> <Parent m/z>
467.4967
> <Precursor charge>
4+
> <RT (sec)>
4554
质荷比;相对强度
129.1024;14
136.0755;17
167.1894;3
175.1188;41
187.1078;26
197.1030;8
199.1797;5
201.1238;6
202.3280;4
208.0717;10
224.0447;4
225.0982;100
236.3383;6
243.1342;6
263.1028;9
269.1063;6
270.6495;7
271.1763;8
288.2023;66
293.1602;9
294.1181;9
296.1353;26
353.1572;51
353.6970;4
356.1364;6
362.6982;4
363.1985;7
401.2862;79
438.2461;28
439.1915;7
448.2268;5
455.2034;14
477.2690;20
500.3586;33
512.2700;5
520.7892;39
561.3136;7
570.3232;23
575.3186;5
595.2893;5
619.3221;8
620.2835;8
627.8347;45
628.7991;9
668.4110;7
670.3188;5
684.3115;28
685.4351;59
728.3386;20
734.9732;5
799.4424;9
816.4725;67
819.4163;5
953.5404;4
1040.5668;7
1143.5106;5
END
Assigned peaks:
y(1) +R	175.1188
y(2) +L	288.2023
y(3) +I	401.2862
y(4) +V	500.3586
y(6) +GQ	685.4351
y(7) +M	816.4725
y(8) +H	953.5404
y(8)++	477.2690
y(9) +S	1040.5668
y(9)++	520.7892
y(10)++ +V	570.3232
y(11)++ +D	627.8347
b(2) +SH	225.0982
b(3) +A	296.1353
b(4) +G	353.1572
b(7) +LFD	728.3386
b(12)++	620.2835
b(13)++ +Q	684.3115
y(2)-NH3	271.1763
y(6)-NH3	668.4110
y(7)-NH3	799.4424
y(9)-NH3++	512.2700
y(10)-H2O++	561.3136
y(11)-NH3++	619.3221
b(5)-H2O	448.2268
a(2)	197.1030
VS internal	187.1078
FD internal	263.1028
HM internal	269.1063
SHM internal	356.1364
DVSH internal	439.1915
VSHM internal	455.2034
First choice: SHAGLFDVSHMGQVILR
Certainty: 99%
Monoisotopic mass: 1865.9570 Da; Precursor error: +0.4 ppm; Intensity explained: 82%; Protein match: aminomethyltransferase (Pden_2348, A1B4J4); Protein positions: 45-61; Precursor neutral mass: 1865.958 Da; Residues the ladder does not order: S1-H2, L5-F6

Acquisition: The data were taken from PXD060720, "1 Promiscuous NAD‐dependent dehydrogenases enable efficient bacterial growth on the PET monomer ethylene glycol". The sample was taken from Paracoccus denitrificans SD1. Sample details: material: cells. Digestion enzyme: trypsin. The measurements used Orbitrap Exploris 480 as the mass spectrometer and HCD for fragmentation.